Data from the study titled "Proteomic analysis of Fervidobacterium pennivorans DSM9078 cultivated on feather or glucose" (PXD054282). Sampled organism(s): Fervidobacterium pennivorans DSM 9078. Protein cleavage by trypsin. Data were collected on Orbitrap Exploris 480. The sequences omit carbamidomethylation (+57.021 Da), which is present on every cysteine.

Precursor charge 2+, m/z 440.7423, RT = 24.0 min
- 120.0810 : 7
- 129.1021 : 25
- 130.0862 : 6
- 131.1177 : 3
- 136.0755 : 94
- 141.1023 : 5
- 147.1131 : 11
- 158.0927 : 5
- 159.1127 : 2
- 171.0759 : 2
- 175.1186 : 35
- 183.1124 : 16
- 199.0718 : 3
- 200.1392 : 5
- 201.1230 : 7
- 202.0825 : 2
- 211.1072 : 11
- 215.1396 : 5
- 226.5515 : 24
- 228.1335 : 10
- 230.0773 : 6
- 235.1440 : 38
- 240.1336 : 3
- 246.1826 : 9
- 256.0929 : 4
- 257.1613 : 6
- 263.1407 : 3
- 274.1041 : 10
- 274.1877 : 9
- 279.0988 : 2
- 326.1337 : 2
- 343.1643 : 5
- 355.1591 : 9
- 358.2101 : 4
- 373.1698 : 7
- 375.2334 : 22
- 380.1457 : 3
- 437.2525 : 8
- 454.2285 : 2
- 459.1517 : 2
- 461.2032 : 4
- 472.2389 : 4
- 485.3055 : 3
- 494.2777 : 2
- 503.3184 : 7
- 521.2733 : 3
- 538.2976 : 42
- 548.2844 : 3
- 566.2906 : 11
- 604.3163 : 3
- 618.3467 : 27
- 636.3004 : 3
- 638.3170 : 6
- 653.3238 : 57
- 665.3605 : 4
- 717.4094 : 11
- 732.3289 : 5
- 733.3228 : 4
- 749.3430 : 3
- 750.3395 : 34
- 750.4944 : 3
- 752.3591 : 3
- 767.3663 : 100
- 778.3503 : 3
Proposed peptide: YVDGTVVK
Certainty: very high, 98%
Calculated monoisotopic mass: 879.4702 Da
Mass error: -0.2 ppm
Intensity explained: 33%
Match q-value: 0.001
Ions assigned:
136.0755  imm(Y)
235.1440  a2
618.3467  y6
129.1021  y1-H2O
717.4094  y7
147.1131  y1
274.1041  int(DGT)
246.1826  y2
373.1698  int(VDGT)
503.3184  y5
130.0862  y1-NH3
215.1396  y4-NH3(2+)
256.0929  int(DGT-H2O)
485.3055  y5-H2O
263.1407  b2
Looks chimeric with: INDYTVR, 2+, precursor 440.73. Ions: y1 175.1186, b2 228.1335, y2 274.1877, b3 343.1643, y3 375.2334, y4 538.2976, y5 653.3238, y6 767.3663